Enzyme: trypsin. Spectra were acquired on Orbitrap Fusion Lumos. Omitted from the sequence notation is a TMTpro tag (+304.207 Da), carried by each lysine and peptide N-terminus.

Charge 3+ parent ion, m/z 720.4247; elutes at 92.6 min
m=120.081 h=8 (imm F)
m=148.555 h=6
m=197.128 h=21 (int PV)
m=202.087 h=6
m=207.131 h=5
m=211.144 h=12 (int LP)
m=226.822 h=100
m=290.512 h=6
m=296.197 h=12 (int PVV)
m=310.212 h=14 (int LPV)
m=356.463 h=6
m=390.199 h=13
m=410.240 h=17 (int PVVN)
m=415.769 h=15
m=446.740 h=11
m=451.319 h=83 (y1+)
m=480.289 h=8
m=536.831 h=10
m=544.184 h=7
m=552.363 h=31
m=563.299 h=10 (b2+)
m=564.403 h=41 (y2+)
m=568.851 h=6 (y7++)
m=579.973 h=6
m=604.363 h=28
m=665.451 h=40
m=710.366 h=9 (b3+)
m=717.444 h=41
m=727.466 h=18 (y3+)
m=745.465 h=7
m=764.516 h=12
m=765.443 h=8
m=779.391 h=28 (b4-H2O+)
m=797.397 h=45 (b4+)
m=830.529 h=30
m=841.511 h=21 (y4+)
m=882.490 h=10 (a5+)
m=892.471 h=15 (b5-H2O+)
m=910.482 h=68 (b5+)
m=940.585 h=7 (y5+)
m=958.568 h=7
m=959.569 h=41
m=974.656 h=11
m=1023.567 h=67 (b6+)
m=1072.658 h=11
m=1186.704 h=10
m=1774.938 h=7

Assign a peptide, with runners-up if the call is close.
EEFSLLPVVNYLK (0.99)

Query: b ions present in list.
b2, b3, b4, b5 and b6.

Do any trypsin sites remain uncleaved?
There are none.

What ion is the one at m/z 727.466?
You are looking at y3+ at m/z 727.466, which corresponds to the last 3 residues (YLK), charge 1+.